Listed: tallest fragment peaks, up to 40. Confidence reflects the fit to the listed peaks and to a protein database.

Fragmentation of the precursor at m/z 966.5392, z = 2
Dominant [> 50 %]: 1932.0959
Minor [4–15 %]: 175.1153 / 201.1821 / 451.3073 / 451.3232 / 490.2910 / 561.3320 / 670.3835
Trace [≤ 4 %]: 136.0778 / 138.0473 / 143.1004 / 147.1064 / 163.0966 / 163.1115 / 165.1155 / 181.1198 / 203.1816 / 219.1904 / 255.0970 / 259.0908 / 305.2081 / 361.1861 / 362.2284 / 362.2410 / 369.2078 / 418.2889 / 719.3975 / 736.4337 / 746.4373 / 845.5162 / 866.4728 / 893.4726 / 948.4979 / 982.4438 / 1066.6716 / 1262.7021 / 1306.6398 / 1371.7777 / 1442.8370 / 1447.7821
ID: (itraq8)-GQASAFVPSIPVLADR, probability 0.90
Elemental formula: C80[13C]7H142N23[15N]O25
Calculated mass: 1931.0783 Da
Error: -7.5 ppm
Explained intensity: 15%
Backbone bonds with an ion: 7 of 15
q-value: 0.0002
Stretches of unproven order: S4-A5, V7-I10, P11-L13, A14-R16
Peak annotations:
* 361.1861 = y3
* 362.2284 = b1
* 490.2910 = b2
* 561.3320 = b3
* 670.3835 = y6
* 719.3975 = b5
* 866.4728 = b6
* 948.4979 = b7-NH3
* 1262.7021 = b10
* 1371.7777 = y13

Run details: The origin of the sample is Arachis hypogaea. Sample details: run type: fraction series; material: shell; extract: high-pH reversed-phase peptide fraction; itraq channels: mixed treatment conditions. The digest was prepared with trypsin. The mass spectrometer used for acquisition was TripleTOF 5600.